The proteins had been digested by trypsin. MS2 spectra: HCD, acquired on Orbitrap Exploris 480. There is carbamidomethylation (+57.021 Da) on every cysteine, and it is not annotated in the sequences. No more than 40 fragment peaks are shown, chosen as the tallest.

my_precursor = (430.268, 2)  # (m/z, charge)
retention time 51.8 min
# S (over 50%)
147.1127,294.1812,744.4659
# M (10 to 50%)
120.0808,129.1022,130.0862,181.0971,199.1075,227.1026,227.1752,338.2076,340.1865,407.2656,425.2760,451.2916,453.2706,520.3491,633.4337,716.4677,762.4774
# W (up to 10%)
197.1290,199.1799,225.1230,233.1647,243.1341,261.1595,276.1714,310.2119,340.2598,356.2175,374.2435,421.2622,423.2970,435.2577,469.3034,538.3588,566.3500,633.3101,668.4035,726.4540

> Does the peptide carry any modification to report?
No, there is none to report.

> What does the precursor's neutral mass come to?
858.521 Da [(m/z − 1.00728) × 2].

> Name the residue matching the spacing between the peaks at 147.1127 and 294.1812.
The two peaks differ by 147.0685; this matches phenylalanine (F), residue mass 147.0684.

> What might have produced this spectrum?
ILPEIFK
Conf.: fairly confident, 90%

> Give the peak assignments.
{"120.0808": "imm(F)", "129.1022": "y1-H2O", "130.0862": "y1-NH3", "147.1127": "y1", "199.1075": "PE-CO internal", "199.1799": "a2", "225.1230": "EI-H2O internal", "227.1026": "PE internal", "227.1752": "b2", "233.1647": "IF-CO internal", "243.1341": "EI internal", "261.1595": "IF internal", "276.1714": "y2-H2O", "294.1812": "y2", "340.1865": "LPE internal", "407.2656": "y3", "421.2622": "p-H2O++", "425.2760": "a4", "435.2577": "b4-H2O", "453.2706": "b4", "538.3588": "a5", "566.3500": "b5"}

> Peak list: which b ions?
b2, b4 and b5.